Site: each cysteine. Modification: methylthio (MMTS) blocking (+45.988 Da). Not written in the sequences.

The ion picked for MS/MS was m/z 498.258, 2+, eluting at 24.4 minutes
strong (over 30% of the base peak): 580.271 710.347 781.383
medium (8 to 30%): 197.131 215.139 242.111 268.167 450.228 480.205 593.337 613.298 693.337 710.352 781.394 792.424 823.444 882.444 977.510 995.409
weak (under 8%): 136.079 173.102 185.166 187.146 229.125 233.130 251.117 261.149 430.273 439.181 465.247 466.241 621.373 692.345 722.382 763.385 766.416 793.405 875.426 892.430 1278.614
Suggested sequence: LTAPYSTSR
Match probability: 99%
Other contenders: none
Modified residues: none | Theoretical neutral mass: 994.5084 Da | Intensity explained: 49% | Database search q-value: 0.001 | Observed mass: 994.501 Da | Order not fixed by the main ion series: S6-R9
Interpreted peaks:
- a2, 187.146
- b2-18, 197.131
- b2, 215.139
- b3-18, 268.167
- internal YSTS, 439.181
- y4, 450.228
- y5, 613.298
- y6-18, 692.345
- y6, 710.347
- y7-18, 763.385
- y7, 781.383
- y8, 882.444

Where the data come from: Proteins were subjected to digestion with trypsin. Source instrument: TripleTOF 5600.